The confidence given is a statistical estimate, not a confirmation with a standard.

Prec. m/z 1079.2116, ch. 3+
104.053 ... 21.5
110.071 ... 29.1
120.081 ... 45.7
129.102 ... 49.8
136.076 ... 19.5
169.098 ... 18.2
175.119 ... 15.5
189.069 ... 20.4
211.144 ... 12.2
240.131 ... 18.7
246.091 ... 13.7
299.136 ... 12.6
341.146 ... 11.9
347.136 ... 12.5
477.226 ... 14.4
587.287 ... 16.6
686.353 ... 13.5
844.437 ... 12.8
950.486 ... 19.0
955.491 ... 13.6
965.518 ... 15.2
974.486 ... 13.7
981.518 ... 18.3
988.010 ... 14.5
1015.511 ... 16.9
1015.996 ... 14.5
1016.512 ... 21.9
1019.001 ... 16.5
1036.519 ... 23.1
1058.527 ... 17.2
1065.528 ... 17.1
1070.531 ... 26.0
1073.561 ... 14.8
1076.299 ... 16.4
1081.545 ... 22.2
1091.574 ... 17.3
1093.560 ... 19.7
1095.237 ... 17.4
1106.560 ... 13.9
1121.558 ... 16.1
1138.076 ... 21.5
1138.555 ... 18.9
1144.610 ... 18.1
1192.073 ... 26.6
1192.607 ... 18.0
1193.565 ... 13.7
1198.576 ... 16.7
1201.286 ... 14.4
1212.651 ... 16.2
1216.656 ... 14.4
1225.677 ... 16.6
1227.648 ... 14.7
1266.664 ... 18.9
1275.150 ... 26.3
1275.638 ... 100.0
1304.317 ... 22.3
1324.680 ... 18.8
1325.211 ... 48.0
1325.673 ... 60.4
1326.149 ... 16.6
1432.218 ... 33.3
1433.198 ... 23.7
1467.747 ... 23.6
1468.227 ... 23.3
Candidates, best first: unidentified
Neutral mass: 3234.613 Da

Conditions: The analysed material came from Akkermansia muciniphila ATCC BAA-835. The sample: strain: MucT (ATCC BAA-835); material: cells; medium: basal medium; treatment: vehicle control; time: 21 h. The sample was digested using trypsin. MS/MS on Orbitrap Exploris 480, fragmentation by HCD.